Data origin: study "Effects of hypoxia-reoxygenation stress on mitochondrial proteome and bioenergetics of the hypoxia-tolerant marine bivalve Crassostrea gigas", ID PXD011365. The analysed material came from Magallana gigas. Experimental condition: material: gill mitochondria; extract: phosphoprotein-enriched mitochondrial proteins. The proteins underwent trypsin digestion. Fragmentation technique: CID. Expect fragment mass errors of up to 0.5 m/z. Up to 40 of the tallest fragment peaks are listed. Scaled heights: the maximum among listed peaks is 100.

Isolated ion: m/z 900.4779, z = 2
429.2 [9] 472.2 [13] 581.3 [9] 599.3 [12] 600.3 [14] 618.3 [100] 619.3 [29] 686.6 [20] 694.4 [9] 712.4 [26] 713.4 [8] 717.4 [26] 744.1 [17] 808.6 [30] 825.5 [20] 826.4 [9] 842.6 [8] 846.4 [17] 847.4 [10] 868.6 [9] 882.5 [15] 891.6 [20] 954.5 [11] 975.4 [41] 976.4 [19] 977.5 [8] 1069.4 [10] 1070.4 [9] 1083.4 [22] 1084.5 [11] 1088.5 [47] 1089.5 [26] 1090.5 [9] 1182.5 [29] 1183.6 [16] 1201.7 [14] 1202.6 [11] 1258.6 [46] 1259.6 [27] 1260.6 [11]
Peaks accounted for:
y5 618.3
y6 717.4
y7 846.4
y8 975.4
y9 1088.5
y10 1201.7
y11 1258.6
y12++ 686.6
y13++ 744.1
y14++ 808.6
b4 429.2
b6 599.3
b7 712.4
b8 825.5
b9 954.5
b10 1083.4
b11 1182.5
y5-H2O 600.3
b6-H2O 581.3
b7-H2O 694.4
p-H2O++ 891.6
y5 isotope 619.3
b7 isotope 713.4
b8 isotope 826.4
y7 isotope 847.4
y8 isotope 976.4
b10 isotope 1084.5
y9 isotope 1089.5
b11 isotope 1183.6
y10 isotope 1202.6
y11 isotope 1259.6
First choice: AIEDLGLLEEVPMDKK (prob. 99%)
Mods: none
Formula: C79H134N18O27S
Calculated monoisotopic mass: 1798.9387 Da
Intensity explained: 89%
Source protein: Alpha-aminoadipic semialdehyde synthase, mitochondrial (CGI_10022642, K1Q1Q9)
Position in protein: 777-792
Precursor neutral mass: 1798.941 Da
Order not fixed by the main ion series: A1-I2, P12-K16